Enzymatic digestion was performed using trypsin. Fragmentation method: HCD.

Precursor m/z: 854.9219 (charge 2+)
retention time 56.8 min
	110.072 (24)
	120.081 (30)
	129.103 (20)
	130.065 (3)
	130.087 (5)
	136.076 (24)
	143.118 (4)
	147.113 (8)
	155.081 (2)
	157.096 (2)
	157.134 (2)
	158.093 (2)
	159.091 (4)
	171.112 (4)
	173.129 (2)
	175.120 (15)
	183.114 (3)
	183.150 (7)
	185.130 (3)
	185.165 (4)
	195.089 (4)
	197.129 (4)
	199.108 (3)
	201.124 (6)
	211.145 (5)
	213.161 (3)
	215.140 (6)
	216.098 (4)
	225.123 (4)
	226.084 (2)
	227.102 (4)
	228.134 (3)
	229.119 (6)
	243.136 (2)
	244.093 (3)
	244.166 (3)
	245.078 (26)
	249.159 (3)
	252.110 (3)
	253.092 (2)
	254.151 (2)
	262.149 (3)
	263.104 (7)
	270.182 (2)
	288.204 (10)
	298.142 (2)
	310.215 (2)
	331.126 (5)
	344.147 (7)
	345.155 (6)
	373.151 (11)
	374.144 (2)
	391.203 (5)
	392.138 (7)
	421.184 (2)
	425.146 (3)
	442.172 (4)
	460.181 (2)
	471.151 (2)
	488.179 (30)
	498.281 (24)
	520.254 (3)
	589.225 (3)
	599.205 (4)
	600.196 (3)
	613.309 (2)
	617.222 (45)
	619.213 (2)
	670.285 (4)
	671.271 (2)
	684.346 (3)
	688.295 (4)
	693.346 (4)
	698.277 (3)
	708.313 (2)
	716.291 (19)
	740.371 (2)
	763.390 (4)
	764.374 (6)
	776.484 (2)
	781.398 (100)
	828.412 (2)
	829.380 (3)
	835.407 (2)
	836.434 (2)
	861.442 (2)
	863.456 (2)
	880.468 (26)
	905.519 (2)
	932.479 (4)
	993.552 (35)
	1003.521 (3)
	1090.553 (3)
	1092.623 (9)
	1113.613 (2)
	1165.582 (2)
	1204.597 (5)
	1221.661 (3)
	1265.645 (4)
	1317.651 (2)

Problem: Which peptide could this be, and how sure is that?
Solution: [-17.0265]-QNFDEVLVPADHVSR [99%]

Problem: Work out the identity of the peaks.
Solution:
781.398  y7
617.222  b5
993.552  y9
488.179  b4
120.081  imm. F
245.078  int. DE
880.468  y8
498.281  y4
110.072  imm. H
716.291  b6
175.120  y1
373.151  b3
1092.623  y10
344.147  int. DEV
263.104  int. FD
764.374  y7-NH3
345.155  a3
391.203  y7++
185.165  int. VL-CO
688.295  a6
763.390  y7-H2O
197.129  int. VP
589.225  a5
213.161  int. VL
600.196  b5-NH3
520.254  int. PADHV
1221.661  y11
262.149  y2
684.346  y6
698.277  b6-H2O
829.380  b7
460.181  a4
226.084  b2
471.151  b4-NH3
158.093  y1-NH3
613.309  y5
310.215  int. LVP
421.184  int. PADH
253.092  int. DH
Probable co-eluting peptide: DLYINSAAQIDVSGSR (2+), giving b2 229.119, y8 861.442, y9 932.479, y10 1003.521, y11 1090.553, b11 1204.597